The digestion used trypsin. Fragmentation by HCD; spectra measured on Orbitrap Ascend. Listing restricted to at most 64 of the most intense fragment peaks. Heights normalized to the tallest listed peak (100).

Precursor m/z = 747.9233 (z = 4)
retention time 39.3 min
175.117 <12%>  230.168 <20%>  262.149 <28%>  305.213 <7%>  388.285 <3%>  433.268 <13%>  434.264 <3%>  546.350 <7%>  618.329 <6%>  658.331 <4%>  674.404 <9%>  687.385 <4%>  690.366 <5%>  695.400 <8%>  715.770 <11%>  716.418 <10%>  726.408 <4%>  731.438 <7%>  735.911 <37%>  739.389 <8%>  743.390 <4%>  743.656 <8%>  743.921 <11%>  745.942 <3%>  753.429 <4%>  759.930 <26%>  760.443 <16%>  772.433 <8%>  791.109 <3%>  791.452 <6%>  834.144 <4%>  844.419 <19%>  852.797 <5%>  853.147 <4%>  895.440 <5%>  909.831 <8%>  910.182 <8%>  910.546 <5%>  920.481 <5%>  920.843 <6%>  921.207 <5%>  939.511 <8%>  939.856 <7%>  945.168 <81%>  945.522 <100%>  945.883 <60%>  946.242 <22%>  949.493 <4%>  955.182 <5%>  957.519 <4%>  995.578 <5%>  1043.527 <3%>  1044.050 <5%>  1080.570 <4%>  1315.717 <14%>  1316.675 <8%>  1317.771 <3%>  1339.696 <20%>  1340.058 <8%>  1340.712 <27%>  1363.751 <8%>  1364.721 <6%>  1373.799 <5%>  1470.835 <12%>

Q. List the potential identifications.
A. (tmtpro)-QLQGPEK(tmtpro)EPPK(tmtpro)PEQVESR
How sure: confident, 99%

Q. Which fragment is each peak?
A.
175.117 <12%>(y1)  230.168 <20%>(?)  262.149 <28%>(y2)  305.213 <7%>(intact tag)  388.285 <3%>(?)  433.268 <13%>(b1)  434.264 <3%>(?)  546.350 <7%>(b2)  618.329 <6%>(y5)  658.331 <4%>(?)  674.404 <9%>(b3)  687.385 <4%>(y9²⁺)  690.366 <5%>(?)  695.400 <8%>(?)  715.770 <11%>(b11³⁺)  716.418 <10%>(internal-GPEK(tmtpro))  726.408 <4%>(?)  731.438 <7%>(b4)  735.911 <37%>(y10²⁺)  739.389 <8%>(?)  743.390 <4%>(?)  743.656 <8%>(precursor-NH3⁴⁺)  743.921 <11%>(?)  745.942 <3%>(?)  753.429 <4%>(y14³⁺)  759.930 <26%>(b8²⁺)  760.443 <16%>(?)  772.433 <8%>(y15³⁺)  791.109 <3%>(?)  791.452 <6%>(?)  834.144 <4%>(?)  844.419 <19%>(y7)  852.797 <5%>(y17³⁺)  853.147 <4%>(?)  895.440 <5%>(?)  909.831 <8%>(?)  910.182 <8%>(?)  910.546 <5%>(?)  920.481 <5%>(?)  920.843 <6%>(?)  921.207 <5%>(?)  939.511 <8%>(b6-H2O)  939.856 <7%>(?)  945.168 <81%>(?)  945.522 <100%>(?)  945.883 <60%>(?)  946.242 <22%>(?)  949.493 <4%>(?)  955.182 <5%>(?)  957.519 <4%>(b6)  995.578 <5%>(?)  1043.527 <3%>(?)  1044.050 <5%>(?)  1080.570 <4%>(?)  1315.717 <14%>(?)  1316.675 <8%>(?)  1317.771 <3%>(?)  1339.696 <20%>(?)  1340.058 <8%>(?)  1340.712 <27%>(?)  1363.751 <8%>(?)  1364.721 <6%>(?)  1373.799 <5%>(?)  1470.835 <12%>(y10)